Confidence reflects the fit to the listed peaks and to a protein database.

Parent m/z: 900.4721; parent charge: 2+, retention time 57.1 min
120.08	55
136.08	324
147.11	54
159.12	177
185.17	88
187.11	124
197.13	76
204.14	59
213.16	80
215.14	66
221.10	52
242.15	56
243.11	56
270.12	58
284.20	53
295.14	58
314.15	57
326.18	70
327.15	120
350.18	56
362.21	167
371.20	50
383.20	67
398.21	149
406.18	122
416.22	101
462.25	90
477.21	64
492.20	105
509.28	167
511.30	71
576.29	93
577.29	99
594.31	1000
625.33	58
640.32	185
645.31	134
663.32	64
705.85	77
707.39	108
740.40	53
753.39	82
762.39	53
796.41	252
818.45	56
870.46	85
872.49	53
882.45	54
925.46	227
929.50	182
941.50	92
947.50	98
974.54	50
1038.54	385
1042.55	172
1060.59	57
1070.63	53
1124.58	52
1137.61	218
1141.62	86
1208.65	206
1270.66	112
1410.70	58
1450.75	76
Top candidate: SVYGGQAVIEGVMFGTGK
How sure: 0.90
Next best: none found
Mods: none
Chemical formula: C80H126N20O25S
Theoretical neutral mass: 1798.8924 Da
Error: +20.7 ppm
Cleavages seen: 12 of 17
Neutral mass: 1798.930 Da
Residues whose order the peaks leave open: S1-V2, G4-Q6, G11-V12, G15-T16
Identified fragments:
* 147.11 = y1
* 204.14 = y2
* 362.21 = y4
* 509.28 = y5
* 640.32 = y6
* 796.41 = y8
* 925.46 = y9
* 1038.54 = y10
* 1137.61 = y11
* 1208.65 = y12
* 1450.75 = y15
* 187.11 = b2
* 350.18 = b3
* 663.32 = b7
* 762.39 = b8
* 645.31 = b7-18
* 159.12 = a2
* 243.11 = internal GGQ
* 284.20 = internal AVI
* 406.18 = internal YGGQ
* 120.08 = imm. F
* 136.08 = imm. Y

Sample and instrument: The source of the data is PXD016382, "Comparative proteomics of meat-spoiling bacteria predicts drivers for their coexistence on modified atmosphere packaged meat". Experimental condition: material: bacterial cells; medium: meat simulation medium; time: exponential growth phase. Protease for the digest: trypsin. Spectra were acquired by HCD fragmentation; the instrument was Q Exactive HF-X.